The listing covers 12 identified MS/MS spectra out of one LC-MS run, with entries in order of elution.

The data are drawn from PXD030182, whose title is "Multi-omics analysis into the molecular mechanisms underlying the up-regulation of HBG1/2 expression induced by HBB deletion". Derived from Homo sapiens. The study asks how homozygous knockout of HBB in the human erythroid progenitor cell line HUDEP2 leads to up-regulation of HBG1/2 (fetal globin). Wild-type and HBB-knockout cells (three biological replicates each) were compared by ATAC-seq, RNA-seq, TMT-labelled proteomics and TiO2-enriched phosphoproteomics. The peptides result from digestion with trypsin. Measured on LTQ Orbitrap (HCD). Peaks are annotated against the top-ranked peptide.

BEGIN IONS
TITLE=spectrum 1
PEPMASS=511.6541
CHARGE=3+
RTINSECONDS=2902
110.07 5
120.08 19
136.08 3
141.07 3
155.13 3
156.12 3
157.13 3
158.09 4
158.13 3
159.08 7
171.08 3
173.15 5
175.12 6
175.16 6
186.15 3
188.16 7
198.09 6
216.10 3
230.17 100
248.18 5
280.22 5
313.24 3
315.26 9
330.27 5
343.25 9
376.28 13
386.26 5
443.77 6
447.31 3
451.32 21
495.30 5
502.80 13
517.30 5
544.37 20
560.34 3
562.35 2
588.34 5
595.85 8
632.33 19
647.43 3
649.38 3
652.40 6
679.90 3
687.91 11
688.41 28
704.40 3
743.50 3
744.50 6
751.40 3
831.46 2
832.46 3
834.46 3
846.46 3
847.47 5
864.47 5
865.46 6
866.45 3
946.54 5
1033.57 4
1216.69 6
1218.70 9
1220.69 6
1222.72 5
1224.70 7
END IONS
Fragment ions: {"y1": 376.28, "y2": 447.31, "y3": 544.37, "y4(2+)": 451.32, "y6(2+)": 595.85, "b1": 343.25, "b2": 517.30, "b3": 632.33, "b4(2+)": 495.30, "a1": 315.26, "whole tag": 230.17}
Candidate: [+229.1629]-IC[+71.0371]DK[+229.1629]PAK[+229.1629]
How sure: fairly high, 90%

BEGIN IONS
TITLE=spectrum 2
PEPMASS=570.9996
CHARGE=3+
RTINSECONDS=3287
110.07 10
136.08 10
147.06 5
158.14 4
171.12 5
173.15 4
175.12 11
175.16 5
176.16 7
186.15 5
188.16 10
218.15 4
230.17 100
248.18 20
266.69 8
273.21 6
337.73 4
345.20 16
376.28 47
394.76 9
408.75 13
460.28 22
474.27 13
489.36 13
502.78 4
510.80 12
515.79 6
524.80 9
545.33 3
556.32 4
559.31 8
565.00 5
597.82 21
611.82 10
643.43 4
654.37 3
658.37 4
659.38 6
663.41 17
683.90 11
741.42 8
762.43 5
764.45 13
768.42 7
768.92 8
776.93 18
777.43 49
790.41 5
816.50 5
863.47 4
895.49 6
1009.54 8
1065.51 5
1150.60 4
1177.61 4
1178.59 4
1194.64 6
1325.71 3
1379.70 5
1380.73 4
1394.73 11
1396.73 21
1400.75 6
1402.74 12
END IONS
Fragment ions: {"y1": 376.28, "y2": 489.36, "y3": 663.41, "y4": 764.45, "y5": 895.49, "y6": 1009.54, "y7(2+)": 683.90, "b1": 345.20, "b3": 816.50, "b3(2+)": 408.75, "b4(2+)": 474.27, "b5(2+)": 524.80, "b6(2+)": 611.82, "b5-18(2+)": 515.79, "prec-18(3+)": 565.00, "whole tag": 230.17}
Candidate: [+229.1629]-DK[+229.1629]NMTC[+71.0371]IK[+229.1629]
How sure: fairly high, 90%

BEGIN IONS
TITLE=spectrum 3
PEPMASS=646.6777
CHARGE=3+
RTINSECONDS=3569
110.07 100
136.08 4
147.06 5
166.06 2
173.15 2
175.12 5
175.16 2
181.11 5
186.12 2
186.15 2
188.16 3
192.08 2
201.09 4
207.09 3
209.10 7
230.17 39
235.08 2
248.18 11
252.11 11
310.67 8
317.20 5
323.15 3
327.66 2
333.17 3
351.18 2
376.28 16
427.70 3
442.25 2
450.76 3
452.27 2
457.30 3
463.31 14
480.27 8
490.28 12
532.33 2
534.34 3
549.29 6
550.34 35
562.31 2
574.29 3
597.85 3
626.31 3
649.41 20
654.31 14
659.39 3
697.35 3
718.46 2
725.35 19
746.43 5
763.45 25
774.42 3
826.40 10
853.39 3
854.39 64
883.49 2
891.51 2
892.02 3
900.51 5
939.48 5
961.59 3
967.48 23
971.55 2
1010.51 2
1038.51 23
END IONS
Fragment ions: {"y1": 376.28, "y2": 463.31, "y3": 550.34, "y4": 649.41, "y5": 763.45, "y6": 900.51, "y6(2+)": 450.76, "y7": 971.55, "b1": 317.20, "b2": 480.27, "b3": 654.31, "b4": 725.35, "b5": 854.39, "b6": 967.48, "b7": 1038.51, "y3-18": 532.33, "y5-17": 746.43, "y6-17": 883.49, "y6-17(2+)": 442.25, "a2": 452.27, "a3": 626.31, "a4": 697.35, "a5": 826.40, "a6": 939.48, "a7": 1010.51, "int. AH-28": 181.11, "int. AE": 201.09, "int. AH": 209.10, "int. HN": 252.11, "int. AHN": 323.15, "int. HNV": 351.18, "Imm-H": 110.07, "Imm-Y": 136.08, "whole tag": 230.17}
Candidate: [+229.1629]-SYC[+71.0371]AEIAHNVSSK[+229.1629]
How sure: fairly high, 90%

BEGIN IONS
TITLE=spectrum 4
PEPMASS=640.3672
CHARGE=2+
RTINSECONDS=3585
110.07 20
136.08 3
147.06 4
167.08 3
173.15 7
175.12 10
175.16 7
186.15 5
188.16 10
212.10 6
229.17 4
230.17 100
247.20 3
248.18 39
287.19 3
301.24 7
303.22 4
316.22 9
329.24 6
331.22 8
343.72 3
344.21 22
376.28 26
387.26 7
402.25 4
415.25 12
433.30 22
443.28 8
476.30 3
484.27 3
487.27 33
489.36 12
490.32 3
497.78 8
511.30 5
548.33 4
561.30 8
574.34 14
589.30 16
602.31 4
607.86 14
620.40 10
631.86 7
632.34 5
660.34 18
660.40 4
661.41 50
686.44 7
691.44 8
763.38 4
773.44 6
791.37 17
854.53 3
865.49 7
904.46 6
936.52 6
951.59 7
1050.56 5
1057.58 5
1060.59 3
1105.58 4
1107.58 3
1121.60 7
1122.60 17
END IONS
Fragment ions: {"y1": 376.28, "y2": 489.36, "y3": 620.40, "y4": 691.44, "y5": 865.49, "y6": 936.52, "b1": 344.21, "b2": 415.25, "b3": 589.30, "b4": 660.34, "b5": 791.37, "b6": 904.46, "a1": 316.22, "a2": 387.26, "a3": 561.30, "a4": 632.34, "a5": 763.38, "prec-17(2+)": 631.86, "whole tag": 230.17}
Candidate: [+229.1629]-NAC[+71.0371]AMLK[+229.1629]
How sure: fairly high, 90%

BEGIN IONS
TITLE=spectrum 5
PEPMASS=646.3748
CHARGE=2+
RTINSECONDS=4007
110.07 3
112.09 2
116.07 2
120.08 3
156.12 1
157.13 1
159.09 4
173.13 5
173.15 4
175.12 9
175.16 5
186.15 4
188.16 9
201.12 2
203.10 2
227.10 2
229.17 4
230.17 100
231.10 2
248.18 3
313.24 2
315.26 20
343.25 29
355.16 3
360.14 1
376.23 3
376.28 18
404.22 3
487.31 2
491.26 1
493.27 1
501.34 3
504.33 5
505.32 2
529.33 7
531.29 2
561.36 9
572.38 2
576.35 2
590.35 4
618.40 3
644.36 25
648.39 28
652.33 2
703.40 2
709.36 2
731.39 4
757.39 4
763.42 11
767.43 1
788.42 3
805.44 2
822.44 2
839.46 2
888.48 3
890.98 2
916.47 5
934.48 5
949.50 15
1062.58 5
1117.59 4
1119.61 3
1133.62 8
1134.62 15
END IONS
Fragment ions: {"y1": 376.28, "y2": 504.33, "y3": 561.36, "y4": 648.39, "y5": 763.42, "y6": 949.50, "b1": 343.25, "b2": 529.33, "b3": 644.36, "b4": 731.39, "b5": 788.42, "b6": 916.47, "y2-17": 487.31, "a1": 315.26, "a2": 501.34, "a4": 703.40, "a6": 888.48, "Imm-W": 159.09, "whole tag": 230.17}
Candidate: (+229.16)-LWDSGQK(+229.16)
How sure: high, 99%

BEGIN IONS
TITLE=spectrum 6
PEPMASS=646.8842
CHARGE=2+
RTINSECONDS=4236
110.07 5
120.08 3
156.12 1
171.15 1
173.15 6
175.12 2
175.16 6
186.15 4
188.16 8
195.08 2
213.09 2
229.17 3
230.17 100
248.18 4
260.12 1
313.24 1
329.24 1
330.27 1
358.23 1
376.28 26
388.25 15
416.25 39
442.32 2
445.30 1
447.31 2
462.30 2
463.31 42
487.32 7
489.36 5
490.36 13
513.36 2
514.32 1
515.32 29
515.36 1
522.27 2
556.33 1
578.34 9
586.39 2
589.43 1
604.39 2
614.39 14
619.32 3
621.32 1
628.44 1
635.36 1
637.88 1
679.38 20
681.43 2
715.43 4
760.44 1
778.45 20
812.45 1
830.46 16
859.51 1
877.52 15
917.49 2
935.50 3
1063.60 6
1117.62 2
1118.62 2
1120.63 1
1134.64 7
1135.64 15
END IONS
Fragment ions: {"y1": 376.28, "y2": 463.31, "y3": 578.34, "y4": 679.38, "y5": 778.45, "y6": 877.52, "b1": 416.25, "b2": 515.32, "b3": 614.39, "b4": 715.43, "b5": 830.46, "b6": 917.49, "y2-18": 445.30, "y5-18": 760.44, "y6-18": 859.51, "b5-18": 812.45, "a1": 388.25, "a2": 487.32, "a3": 586.39, "prec-18(2+)": 637.88, "whole tag": 230.17}
Candidate: (+229.16)-WVVTDSK(+229.16)
How sure: high, 99%

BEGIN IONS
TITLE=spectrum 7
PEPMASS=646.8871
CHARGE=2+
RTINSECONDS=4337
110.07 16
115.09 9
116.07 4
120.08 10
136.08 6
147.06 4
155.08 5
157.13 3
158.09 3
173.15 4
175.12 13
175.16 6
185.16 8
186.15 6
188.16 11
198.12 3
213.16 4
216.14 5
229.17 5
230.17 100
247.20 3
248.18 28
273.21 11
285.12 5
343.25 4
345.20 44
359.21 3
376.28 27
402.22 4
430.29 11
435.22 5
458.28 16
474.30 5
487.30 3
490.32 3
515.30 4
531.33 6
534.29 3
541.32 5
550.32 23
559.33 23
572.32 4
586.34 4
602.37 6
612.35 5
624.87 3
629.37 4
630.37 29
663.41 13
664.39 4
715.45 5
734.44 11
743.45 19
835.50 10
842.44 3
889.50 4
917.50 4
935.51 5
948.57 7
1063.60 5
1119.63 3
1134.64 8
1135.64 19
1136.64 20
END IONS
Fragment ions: {"y1": 376.28, "y2": 550.32, "y3": 663.41, "y4": 734.44, "y5": 835.50, "y6": 948.57, "b1": 345.20, "b2": 458.28, "b3": 559.33, "b4": 630.37, "b5": 743.45, "b6": 917.50, "y4-17(2+)": 359.21, "b3-18": 541.32, "b4-18": 612.35, "a2": 430.29, "a3": 531.33, "a4": 602.37, "a5": 715.45, "a6": 889.50, "whole tag": 230.17}
Candidate: [+229.1629]-DLTALC[+71.0371]K[+229.1629]
How sure: fairly high, 90%

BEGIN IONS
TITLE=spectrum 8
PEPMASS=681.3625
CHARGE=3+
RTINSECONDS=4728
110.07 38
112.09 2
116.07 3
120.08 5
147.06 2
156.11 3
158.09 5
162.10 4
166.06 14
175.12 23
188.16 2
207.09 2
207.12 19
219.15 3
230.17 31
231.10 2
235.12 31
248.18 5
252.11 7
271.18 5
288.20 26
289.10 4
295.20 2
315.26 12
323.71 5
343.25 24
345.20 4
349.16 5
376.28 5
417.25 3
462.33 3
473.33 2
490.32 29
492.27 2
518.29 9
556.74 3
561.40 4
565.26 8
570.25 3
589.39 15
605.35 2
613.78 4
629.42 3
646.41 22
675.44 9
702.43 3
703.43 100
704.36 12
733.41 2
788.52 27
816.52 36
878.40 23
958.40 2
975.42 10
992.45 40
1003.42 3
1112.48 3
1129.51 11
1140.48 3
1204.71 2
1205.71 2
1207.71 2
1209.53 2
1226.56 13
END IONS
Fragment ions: {"y1": 175.12, "y2": 288.20, "y3": 417.25, "y4": 518.29, "y6": 704.36, "y7": 878.40, "y8": 992.45, "y9": 1129.51, "y9(2+)": 565.26, "y10": 1226.56, "y10(2+)": 613.78, "b1": 343.25, "b2": 490.32, "b3": 589.39, "b4": 646.41, "b5": 703.43, "b6": 816.52, "y1-17": 158.09, "y2-17": 271.18, "y8-17": 975.42, "y9-17": 1112.48, "y9-17(2+)": 556.74, "y10-17": 1209.53, "a1": 315.26, "a2": 462.33, "a3": 561.40, "a5": 675.44, "a6": 788.52, "int. PH-28": 207.12, "int. ET": 231.10, "int. PH": 235.12, "int. HN": 252.11, "int. NC[+71.0371]": 289.10, "int. PHN": 349.16, "Imm-H": 110.07, "Imm-R-17": 112.09, "Imm-F": 120.08, "whole tag": 230.17}
Candidate: [+229.1629]-IFVGGIPHNC[+71.0371]GETELR
How sure: fairly high, 90%

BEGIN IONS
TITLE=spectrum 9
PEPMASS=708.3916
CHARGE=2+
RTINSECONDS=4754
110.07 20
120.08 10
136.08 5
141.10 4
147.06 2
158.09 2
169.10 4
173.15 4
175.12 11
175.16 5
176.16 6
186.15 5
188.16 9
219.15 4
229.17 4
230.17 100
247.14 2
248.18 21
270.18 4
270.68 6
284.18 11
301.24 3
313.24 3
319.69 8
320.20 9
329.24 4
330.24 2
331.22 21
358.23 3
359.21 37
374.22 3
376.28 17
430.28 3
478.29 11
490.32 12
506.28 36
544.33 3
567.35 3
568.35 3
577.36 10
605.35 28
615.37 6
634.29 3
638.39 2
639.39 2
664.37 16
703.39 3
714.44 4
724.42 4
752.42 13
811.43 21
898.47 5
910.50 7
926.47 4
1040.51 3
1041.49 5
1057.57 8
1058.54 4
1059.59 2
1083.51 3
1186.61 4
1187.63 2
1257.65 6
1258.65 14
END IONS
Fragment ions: {"y1": 376.28, "y2": 490.32, "y3": 664.37, "y4": 811.43, "y5": 910.50, "y6": 1057.57, "b1": 359.21, "b2": 506.28, "b3": 605.35, "b4": 752.42, "b5": 926.47, "b6": 1040.51, "a1": 331.22, "a2": 478.29, "a3": 577.36, "a4": 724.42, "a5": 898.47, "int. FV-28": 219.15, "int. FV": 247.14, "Imm-F": 120.08, "whole tag": 230.17}
Candidate: [+229.1629]-EFVFC[+71.0371]NK[+229.1629]
How sure: fairly high, 90%

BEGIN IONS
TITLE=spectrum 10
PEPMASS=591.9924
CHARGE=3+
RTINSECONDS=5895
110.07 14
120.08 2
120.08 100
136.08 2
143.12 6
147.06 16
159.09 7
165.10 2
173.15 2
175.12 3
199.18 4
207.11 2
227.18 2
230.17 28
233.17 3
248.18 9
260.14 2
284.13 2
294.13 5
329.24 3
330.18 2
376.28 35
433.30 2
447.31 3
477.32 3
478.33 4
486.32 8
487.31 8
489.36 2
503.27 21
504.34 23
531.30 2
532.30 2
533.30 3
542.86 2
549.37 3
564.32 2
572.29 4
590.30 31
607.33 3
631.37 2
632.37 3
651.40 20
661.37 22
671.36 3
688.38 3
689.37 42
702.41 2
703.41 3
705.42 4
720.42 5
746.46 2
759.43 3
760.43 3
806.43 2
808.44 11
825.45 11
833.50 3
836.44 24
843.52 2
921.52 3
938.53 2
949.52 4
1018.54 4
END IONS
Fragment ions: {"y1": 376.28, "y2": 504.34, "y3": 651.40, "y4": 825.45, "y5": 938.53, "b3": 503.27, "b4": 590.30, "b5": 689.37, "b6": 836.44, "b7": 949.52, "y2-18": 486.32, "y2-17": 487.31, "b4-18": 572.29, "b5-18": 671.36, "a5": 661.37, "a6": 808.44, "a7": 921.52, "Imm-F": 120.08, "whole tag": 230.17}
Candidate: [+229.1629]-TGDSVFLC[+71.0371]FQK[+229.1629]
How sure: fairly high, 90%

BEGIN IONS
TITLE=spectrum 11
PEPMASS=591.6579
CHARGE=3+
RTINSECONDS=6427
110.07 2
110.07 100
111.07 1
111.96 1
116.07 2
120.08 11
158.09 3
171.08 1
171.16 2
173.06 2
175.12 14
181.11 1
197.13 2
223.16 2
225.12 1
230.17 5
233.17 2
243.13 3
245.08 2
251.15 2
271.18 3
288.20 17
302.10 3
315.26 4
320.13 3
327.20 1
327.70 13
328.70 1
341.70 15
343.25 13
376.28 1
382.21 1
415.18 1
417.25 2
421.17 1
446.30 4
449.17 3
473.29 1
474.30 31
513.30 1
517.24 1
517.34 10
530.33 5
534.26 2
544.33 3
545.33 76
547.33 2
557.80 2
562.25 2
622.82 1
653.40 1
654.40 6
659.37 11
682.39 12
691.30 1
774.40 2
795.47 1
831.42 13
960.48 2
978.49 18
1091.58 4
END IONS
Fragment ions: {"y1": 175.12, "y2": 288.20, "y3": 417.25, "y4": 530.33, "y5": 659.37, "y6": 774.40, "y7": 831.42, "y8": 978.49, "y9": 1091.58, "b1": 343.25, "b2": 474.30, "b3": 545.33, "b4": 682.39, "b4(2+)": 341.70, "b5": 795.47, "b8(2+)": 557.80, "y1-17": 158.09, "y2-17": 271.18, "y4-17": 513.30, "y8-18": 960.48, "a1": 315.26, "a2": 446.30, "a3": 517.34, "a4": 654.40, "int. GD": 173.06, "int. HL-28": 223.16, "int. EL-18": 225.12, "int. EL": 243.13, "int. DE": 245.08, "int. HL": 251.15, "int. GDE": 302.10, "int. FGD": 320.13, "int. GDEL": 415.18, "int. FGDE": 449.17, "Imm-H": 110.07, "Imm-F": 120.08, "whole tag": 230.17}
Candidate: (+229.16)-LMAHLFGDELEIR
How sure: high, 99%

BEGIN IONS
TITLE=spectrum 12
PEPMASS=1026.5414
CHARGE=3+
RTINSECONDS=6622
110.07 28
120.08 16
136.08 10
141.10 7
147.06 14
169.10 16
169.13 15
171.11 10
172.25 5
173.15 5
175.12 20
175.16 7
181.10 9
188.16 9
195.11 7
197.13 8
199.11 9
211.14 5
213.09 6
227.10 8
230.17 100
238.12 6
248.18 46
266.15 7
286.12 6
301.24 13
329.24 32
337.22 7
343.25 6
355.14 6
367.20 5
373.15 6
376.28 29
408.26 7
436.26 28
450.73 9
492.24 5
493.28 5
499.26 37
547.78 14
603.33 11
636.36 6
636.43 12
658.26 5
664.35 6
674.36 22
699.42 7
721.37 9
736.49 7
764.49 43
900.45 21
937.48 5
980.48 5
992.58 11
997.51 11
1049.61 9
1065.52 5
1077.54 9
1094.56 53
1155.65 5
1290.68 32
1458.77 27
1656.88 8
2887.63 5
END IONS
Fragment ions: {"y1": 175.12, "y5": 603.33, "y6": 674.36, "y8": 900.45, "y8(2+)": 450.73, "y9": 997.51, "y9(2+)": 499.26, "y10": 1094.56, "y10(2+)": 547.78, "y12": 1290.68, "y14": 1458.77, "y16": 1656.88, "b1": 329.24, "b4": 636.43, "b5": 764.49, "b7": 992.58, "b8": 1049.61, "y9-17": 980.48, "y10-17": 1077.54, "y14-17(2+)": 721.37, "a1": 301.24, "a5": 736.49, "int. PA-28": 141.10, "int. PA": 169.10, "int. PV-28": 169.13, "int. PT-28": 171.11, "int. PT-18": 181.10, "int. PP": 195.11, "int. PV": 197.13, "int. PT": 199.11, "int. PL": 211.14, "int. PE": 227.10, "int. PAP": 266.15, "int. PMG": 286.12, "int. PTC[+71.0371]-18": 355.14, "int. PTPA": 367.20, "int. PTC[+71.0371]": 373.15, "int. PPLQ": 436.26, "int. PPPEA": 492.24, "int. PPLQPM": 664.35, "Imm-F": 120.08, "whole tag": 230.17}
Candidate: [+229.1629]-VPPLQPMGPTC[+71.0371]PTPAPVPPPEAPSPFR
How sure: fairly high, 90%